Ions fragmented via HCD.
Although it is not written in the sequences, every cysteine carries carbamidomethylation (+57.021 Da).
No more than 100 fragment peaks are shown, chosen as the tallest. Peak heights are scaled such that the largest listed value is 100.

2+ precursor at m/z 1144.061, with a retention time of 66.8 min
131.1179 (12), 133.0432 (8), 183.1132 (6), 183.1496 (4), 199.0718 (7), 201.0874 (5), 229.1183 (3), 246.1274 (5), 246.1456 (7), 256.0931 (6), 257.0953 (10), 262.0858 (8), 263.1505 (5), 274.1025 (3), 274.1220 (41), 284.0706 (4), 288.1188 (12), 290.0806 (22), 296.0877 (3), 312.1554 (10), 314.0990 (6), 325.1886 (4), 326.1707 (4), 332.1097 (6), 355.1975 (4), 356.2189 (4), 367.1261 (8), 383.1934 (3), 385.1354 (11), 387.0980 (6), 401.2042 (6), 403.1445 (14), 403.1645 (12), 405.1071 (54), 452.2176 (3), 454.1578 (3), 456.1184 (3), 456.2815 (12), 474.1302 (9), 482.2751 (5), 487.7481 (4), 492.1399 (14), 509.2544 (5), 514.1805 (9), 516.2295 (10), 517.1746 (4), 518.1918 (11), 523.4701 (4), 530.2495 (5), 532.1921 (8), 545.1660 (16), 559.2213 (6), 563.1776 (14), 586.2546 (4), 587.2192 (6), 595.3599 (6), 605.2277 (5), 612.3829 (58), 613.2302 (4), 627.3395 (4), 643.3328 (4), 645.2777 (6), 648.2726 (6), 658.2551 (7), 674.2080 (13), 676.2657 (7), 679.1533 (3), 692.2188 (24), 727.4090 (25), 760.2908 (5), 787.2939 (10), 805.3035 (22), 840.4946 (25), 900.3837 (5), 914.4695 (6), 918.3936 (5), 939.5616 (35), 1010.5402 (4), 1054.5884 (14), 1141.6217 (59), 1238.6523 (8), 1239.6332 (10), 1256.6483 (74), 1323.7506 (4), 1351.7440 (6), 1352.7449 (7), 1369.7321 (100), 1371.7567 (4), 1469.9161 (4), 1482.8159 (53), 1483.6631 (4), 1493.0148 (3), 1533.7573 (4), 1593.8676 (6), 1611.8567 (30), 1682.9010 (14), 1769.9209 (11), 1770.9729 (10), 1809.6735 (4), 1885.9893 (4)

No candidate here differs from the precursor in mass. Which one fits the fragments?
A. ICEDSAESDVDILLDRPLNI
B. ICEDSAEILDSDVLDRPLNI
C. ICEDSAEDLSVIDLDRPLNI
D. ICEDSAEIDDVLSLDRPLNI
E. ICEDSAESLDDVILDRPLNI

B

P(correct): 0.99
Explained peaks: 133.0432 -> imm C(cam), 201.0874 -> AE internal, 229.1183 -> y2-NH3, 246.1274 -> a2, 246.1456 -> y2, 256.0931 -> DSA-H2O internal, 262.0858 -> CE-CO internal, 274.1025 -> DSA internal, 274.1220 -> b2, 288.1188 -> SAE internal, 290.0806 -> CE internal, 314.0990 -> EDS-H2O internal, 325.1886 -> PLN internal, 332.1097 -> EDS internal, 356.2189 -> EIL internal, 387.0980 -> CED-H2O internal, 401.2042 -> SAEI internal, 403.1445 -> EDSA internal, 403.1645 -> b3, 405.1071 -> CED internal, 456.2815 -> y4, 482.2751 -> LDRP internal, 492.1399 -> CEDS internal, 518.1918 -> b4, 587.2192 -> b5-H2O, 595.3599 -> y5-NH3, 605.2277 -> b5, 612.3829 -> y5, 658.2551 -> b6-H2O, 676.2657 -> b6, 727.4090 -> y6, 787.2939 -> b7-H2O, 805.3035 -> b7, 840.4946 -> y7, 900.3837 -> b8-H2O, 918.3936 -> b8, 939.5616 -> y8, 1054.5884 -> y9, 1141.6217 -> y10, 1239.6332 -> y11-NH3, 1256.6483 -> y11, 1369.7321 -> y12, 1482.8159 -> y13, 1611.8567 -> y14, 1682.9010 -> y15, 1769.9209 -> y16